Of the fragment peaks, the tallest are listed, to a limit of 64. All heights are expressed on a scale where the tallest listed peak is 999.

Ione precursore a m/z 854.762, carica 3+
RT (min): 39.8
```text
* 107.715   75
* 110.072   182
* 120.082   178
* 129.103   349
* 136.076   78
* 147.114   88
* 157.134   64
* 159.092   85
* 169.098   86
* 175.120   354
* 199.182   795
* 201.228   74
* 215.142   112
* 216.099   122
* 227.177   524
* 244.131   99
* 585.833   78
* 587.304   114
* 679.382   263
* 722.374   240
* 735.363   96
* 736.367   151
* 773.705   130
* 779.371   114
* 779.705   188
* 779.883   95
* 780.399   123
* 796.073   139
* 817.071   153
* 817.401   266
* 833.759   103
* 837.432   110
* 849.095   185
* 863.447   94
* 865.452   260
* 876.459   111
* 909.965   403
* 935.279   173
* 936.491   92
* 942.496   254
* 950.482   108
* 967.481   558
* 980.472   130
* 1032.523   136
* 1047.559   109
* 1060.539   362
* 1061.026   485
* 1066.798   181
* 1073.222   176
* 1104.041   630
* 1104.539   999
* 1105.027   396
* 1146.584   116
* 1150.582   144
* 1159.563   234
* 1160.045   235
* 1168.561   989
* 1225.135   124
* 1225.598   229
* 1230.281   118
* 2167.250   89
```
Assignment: LLESWDFLDRHGIDADLIYDR - 99%
PTMs: none | Monoisotopic mass: 2561.2551 Da | Backbone bonds with an ion: 13 of 20 | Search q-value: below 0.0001 | Protein match: Uroporphyrinogen decarboxylase (URO-D) (DEACI_2562, A0A8S0X5Z3) | Species: Acididesulfobacillus acetoxydans | Order not shown by the fragments: S4-W5, F7-L8, R10-H11, A15-D16, L17-D20
Explained peaks:
```text
* 107.715   75 (n/a)
* 110.072   182 (immonium H)
* 120.082   178 (immonium F)
* 129.103   349 (n/a)
* 136.076   78 (immonium Y)
* 147.114   88 (n/a)
* 157.134   64 (n/a)
* 159.092   85 (immonium W)
* 169.098   86 (n/a)
* 175.120   354 (y(1))
* 199.182   795 (a(2))
* 201.228   74 (n/a)
* 215.142   112 (n/a)
* 216.099   122 (n/a)
* 227.177   524 (b(2))
* 244.131   99 (n/a)
* 585.833   78 (n/a)
* 587.304   114 (n/a)
* 679.382   263 (y(5))
* 722.374   240 (y(12)^2+)
* 735.363   96 (b(12)^2+)
* 736.367   151 (n/a)
* 773.705   130 (n/a)
* 779.371   114 (y(19)^3+)
* 779.705   188 (y(19)^3+ iso1)
* 779.883   95 (y(13)^2+)
* 780.399   123 (n/a)
* 796.073   139 (n/a)
* 817.071   153 (y(20)^3+)
* 817.401   266 (y(20)^3+ iso1)
* 833.759   103 (n/a)
* 837.432   110 (n/a)
* 849.095   185 (p-NH3^3+)
* 863.447   94 (n/a)
* 865.452   260 (y(7))
* 876.459   111 (n/a)
* 909.965   403 (y(15)^2+)
* 935.279   173 (n/a)
* 936.491   92 (n/a)
* 942.496   254 (n/a)
* 950.482   108 (n/a)
* 967.481   558 (y(16)^2+)
* 980.472   130 (y(8))
* 1032.523   136 (n/a)
* 1047.559   109 (n/a)
* 1060.539   362 (n/a)
* 1061.026   485 (n/a)
* 1066.798   181 (n/a)
* 1073.222   176 (n/a)
* 1104.041   630 (y(18)^2+)
* 1104.539   999 (y(18)^2+ iso1)
* 1105.027   396 (n/a)
* 1146.584   116 (n/a)
* 1150.582   144 (y(10))
* 1159.563   234 (y(19)-H2O^2+)
* 1160.045   235 (y(19)-NH3^2+)
* 1168.561   989 (y(19)^2+)
* 1225.135   124 (n/a)
* 1225.598   229 (n/a)
* 1230.281   118 (n/a)
* 2167.250   89 (n/a)
```

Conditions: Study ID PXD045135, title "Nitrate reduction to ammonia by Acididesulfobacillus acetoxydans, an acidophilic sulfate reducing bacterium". Species of origin: Acididesulfobacillus acetoxydans. Sample conditions: strain: DSM 29876; material: cells; medium: anoxic basal medium with glycerol and yeast extract; time: mid-exponential phase; treatment: nitrate as electron acceptor (20 mM nitrate). Protease for the digest: trypsin. Fragment spectra were generated by HCD and measured on Orbitrap Exploris 480.